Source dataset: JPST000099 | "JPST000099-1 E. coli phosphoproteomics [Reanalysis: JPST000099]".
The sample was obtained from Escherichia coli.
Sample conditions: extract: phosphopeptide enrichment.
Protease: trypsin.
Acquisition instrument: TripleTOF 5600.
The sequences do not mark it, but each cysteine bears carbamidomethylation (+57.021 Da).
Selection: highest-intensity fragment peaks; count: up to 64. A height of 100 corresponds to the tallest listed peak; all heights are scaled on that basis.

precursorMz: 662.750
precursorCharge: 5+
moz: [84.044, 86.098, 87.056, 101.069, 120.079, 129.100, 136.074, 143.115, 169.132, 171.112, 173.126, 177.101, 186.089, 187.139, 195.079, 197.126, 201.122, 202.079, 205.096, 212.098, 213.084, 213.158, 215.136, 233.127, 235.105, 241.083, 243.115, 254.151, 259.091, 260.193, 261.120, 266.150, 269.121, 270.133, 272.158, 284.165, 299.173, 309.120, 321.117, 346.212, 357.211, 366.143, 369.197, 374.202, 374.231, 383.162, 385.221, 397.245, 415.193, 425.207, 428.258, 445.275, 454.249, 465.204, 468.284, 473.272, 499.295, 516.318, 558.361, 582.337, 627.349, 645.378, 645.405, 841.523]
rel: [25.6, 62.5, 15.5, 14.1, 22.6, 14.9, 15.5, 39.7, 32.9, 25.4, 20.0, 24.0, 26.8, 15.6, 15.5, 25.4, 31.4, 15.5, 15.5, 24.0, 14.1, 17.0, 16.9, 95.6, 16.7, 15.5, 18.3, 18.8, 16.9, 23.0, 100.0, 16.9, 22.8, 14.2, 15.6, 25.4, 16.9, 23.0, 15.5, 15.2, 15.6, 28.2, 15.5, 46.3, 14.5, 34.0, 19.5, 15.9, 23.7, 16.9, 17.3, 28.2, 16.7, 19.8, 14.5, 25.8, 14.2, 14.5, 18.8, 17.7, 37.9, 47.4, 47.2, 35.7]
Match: GIEEVGPNNVPYIVATITSNSAGGQPVSLANLK
Match probability: 60%
Neutral mass: 3308.714 Da
Fragment assignments:
E-H2O immonium 84.04
L/I immonium 86.10
N immonium 87.06
Q immonium 101.07
y1-H2O 129.10
Y immonium 136.07
a2 143.12
b2 171.11
internal AGG 186.09
internal VGP 254.15
y2 260.19
internal GPN 269.12
a3 272.16
internal LAN 299.17
y3-NH3 357.21
internal PVSL 397.25
y4-NH3 428.26
y4 445.28
internal PVSLA 468.28
internal VPYI 473.27
y5 558.36
y6 645.41
y8 841.52